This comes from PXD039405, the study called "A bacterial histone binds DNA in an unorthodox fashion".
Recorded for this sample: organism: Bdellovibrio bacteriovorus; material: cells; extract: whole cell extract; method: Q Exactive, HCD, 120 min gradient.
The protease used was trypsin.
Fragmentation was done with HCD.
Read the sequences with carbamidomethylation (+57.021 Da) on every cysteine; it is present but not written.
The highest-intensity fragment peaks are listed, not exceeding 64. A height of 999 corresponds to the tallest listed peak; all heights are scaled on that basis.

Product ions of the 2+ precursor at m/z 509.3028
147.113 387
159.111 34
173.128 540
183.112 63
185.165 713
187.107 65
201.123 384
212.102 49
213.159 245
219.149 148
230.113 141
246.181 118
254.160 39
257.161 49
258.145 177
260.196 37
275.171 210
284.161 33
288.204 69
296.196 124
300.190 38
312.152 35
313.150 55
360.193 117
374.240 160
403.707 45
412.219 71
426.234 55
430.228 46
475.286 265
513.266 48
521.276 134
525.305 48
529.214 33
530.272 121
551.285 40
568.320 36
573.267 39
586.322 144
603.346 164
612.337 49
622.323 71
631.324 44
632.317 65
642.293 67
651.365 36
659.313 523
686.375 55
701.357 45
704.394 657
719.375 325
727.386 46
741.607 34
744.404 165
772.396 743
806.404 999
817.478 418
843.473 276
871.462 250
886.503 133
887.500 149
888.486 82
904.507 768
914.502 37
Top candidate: ISLTQTVQK
Conf.: secure, 99%
Mass error: +4.4 ppm; Backbone bonds with an ion: 8 of 8; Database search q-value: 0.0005; Protein's organism: Bdellovibrio bacteriovorus; Precursor neutral mass: 1016.591 Da; Residues whose order the peaks leave open: none
Annotation: 147.113 (y1), 173.128 (a2), 183.112 (b2-H2O), 201.123 (b2), 212.102 (internal TQ-H2O), 230.113 (internal TQ), 257.161 (y2-H2O), 258.145 (y2-NH3), 275.171 (y2), 296.196 (b3-H2O), 374.240 (y3), 430.228 (internal SLTQ), 475.286 (y4), 525.305 (b5-H2O), 586.322 (y5-NH3), 603.346 (y5), 704.394 (y6), 817.478 (y7), 886.503 (y8-H2O), 887.500 (y8-H2O+i), 904.507 (y8)
Apparently also in the isolation window: RPFEELVK, charge 2, m/z 509.29; its peaks: 246.181 (y2), 254.160 (b2), 530.272 (b4), 659.313 (b5), 772.396 (b6), 871.462 (b7)